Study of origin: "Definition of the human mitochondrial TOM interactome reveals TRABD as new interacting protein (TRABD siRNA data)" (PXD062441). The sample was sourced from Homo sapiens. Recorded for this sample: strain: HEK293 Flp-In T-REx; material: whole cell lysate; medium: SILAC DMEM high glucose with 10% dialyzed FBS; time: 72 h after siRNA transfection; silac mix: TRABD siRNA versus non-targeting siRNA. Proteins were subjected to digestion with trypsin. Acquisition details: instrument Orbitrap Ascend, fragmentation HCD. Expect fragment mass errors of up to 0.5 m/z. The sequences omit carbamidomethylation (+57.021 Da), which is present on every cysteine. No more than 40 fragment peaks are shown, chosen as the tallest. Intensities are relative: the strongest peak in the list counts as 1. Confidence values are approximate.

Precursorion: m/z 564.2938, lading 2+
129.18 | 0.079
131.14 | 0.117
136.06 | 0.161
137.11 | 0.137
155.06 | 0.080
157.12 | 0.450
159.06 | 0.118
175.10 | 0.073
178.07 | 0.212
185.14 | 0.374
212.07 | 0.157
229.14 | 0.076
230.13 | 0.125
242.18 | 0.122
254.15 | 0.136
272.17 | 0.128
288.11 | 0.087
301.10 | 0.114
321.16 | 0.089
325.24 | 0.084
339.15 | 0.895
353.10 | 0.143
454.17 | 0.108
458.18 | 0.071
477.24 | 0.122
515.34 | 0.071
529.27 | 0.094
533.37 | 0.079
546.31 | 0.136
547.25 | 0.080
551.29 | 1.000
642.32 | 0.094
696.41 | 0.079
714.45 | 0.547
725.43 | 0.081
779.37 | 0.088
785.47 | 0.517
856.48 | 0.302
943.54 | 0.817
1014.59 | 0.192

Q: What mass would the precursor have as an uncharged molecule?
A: 1126.573 Da = 2 × (m/z − 1.00728).

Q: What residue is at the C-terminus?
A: K (lysine).

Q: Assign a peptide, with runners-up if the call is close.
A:
1) LASAAYPDPSK(+8.01)	0.99

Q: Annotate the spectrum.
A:
y1 155.06
y2 242.18
y3 339.15
y4 454.17
y5 551.29
y6 714.45
y7 785.47
y8 856.48
y9 943.54
y10 1014.59
b2 185.14
b3 272.17
y3-H2O 321.16
y5-H2O 533.37
y6-H2O 696.41
b3-H2O 254.15
b4-H2O 325.24
a2 157.12
Imm-Y 136.06